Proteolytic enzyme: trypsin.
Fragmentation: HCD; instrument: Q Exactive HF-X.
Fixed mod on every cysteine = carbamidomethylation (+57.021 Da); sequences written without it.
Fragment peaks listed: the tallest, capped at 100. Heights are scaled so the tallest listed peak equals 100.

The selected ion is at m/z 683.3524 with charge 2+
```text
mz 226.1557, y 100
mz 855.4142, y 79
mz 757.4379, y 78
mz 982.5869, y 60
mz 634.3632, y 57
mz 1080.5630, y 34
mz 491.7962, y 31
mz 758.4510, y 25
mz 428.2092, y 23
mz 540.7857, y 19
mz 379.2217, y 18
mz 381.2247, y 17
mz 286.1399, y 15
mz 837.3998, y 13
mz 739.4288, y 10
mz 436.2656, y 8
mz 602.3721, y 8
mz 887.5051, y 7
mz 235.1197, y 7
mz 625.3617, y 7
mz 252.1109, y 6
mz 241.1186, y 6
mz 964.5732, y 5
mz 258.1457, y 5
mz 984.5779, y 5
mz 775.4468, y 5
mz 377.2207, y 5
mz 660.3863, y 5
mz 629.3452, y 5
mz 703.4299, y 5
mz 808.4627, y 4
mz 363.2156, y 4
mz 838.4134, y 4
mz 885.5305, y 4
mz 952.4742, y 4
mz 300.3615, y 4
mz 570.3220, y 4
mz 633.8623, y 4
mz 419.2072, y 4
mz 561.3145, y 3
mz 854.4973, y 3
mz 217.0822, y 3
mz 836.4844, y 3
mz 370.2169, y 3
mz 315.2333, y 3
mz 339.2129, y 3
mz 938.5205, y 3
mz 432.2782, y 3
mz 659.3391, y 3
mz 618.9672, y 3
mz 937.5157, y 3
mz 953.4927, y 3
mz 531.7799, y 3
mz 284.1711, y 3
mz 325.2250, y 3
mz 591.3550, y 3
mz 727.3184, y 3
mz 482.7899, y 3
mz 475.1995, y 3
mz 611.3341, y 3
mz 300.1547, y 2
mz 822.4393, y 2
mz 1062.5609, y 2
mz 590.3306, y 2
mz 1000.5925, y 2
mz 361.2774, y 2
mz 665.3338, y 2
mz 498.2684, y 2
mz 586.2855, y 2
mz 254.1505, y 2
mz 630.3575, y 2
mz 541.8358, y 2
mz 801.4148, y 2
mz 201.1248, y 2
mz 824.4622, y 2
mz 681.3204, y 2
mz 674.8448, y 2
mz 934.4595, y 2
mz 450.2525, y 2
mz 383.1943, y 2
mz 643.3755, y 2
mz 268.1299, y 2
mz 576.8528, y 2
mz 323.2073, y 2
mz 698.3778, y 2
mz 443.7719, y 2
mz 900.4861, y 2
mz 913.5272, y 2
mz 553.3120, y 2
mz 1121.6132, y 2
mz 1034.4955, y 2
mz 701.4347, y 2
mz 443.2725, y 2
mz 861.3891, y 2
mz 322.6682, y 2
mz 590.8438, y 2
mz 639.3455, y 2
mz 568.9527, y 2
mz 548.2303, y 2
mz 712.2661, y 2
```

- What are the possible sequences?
  DAVPKPPLS(ph)PHK
P(correct): 0.99

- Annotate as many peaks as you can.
  int. PK at 226.1557, y7 at 855.4142, y7-H3PO4 at 757.4379, y9-H3PO4 at 982.5869, p-H3PO4++ at 634.3632, y9 at 1080.5630, y9-H3PO4++ at 491.7962, y7++ at 428.2092, y9++ at 540.7857, y7-H3PO4++ at 379.2217, y3 at 381.2247, b3 at 286.1399, y7-H2O at 837.3998, b9-H3PO4 at 887.5051, int. PH at 235.1197, a3 at 258.1457, y6-H3PO4 at 660.3863, y3-H2O at 363.2156, y8-H3PO4 at 885.5305, y7-H2O++ at 419.2072, b11-H3PO4++ at 561.3145, y9-H2O++ at 531.7799, y2 at 284.1711, int. VPK at 325.2250, int. PPLS(ph) at 475.1995, y9-H2O at 1062.5609, b6-H2O at 590.3306, p-NH3++ at 674.8448, y4-H3PO4 at 450.2525, b4 at 383.1943, b3-H2O at 268.1299, y11-H3PO4++ at 576.8528, int. PKP at 323.2073, y8-H3PO4++ 13C at 443.7719, b11-H3PO4 at 1121.6132, y8-H3PO4++ at 443.2725, y4 at 548.2303

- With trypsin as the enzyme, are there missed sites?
  None present.

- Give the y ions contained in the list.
  y2, y3, y4, y7 and y9.

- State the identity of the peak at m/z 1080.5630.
  m/z 1080.5630 represents y9, namely the last 9 residues (PKPPLSPHK), charge 1+.

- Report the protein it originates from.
  BEN domain-containing protein 5 (BEND5, Q7L4P6), residues 353 to 364.